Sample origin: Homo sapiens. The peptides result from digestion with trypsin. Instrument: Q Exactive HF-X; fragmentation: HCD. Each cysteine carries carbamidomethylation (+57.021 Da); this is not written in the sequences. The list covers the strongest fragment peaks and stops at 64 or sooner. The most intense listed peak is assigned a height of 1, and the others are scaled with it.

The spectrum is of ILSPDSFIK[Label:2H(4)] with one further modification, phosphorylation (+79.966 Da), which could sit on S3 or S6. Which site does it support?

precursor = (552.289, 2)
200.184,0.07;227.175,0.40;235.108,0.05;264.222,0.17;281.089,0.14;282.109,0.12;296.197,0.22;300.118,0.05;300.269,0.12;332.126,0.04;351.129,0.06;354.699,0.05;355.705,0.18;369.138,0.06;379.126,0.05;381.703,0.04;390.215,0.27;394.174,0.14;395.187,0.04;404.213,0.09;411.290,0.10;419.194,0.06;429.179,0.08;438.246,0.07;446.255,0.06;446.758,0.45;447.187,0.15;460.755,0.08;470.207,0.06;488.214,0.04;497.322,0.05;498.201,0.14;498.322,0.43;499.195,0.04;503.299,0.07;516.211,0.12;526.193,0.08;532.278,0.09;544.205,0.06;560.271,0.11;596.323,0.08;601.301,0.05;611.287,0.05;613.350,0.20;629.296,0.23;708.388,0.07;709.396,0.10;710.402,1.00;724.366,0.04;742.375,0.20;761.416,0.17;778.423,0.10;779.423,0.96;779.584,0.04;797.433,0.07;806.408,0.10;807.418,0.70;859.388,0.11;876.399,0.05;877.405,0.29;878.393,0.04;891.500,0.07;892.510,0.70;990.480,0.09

The modification must be on S3, not on S6, to fit y4 at 498.322, y5 at 613.350 and y6 at 710.402. The site is S3, that is, ILS[Phospho]PDSFIK[Label:2H(4)].

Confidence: confident, 99%
Annotated peaks: y2 264.222; y3 411.290; y4 498.322; y5 613.350; y6 710.402; y6^2+ 355.705; y7 877.405; y8 990.480; b2 227.175; b3 394.174; y5-NH3 596.323; y7-H3PO4 779.423; y7-H2O 859.388; y7-H3PO4^2+ 390.215; y8-H3PO4 892.510; y8-H3PO4^2+ 446.758; b3-H3PO4 296.197; b7-H3PO4 742.375; prec-H3PO4^2+ 503.299; int. SF 235.108; int. LS[Phospho] 281.089; int. PDS-H2O 282.109; int. PDS 300.118; int. PDSF 447.187; int. PDSFI 560.271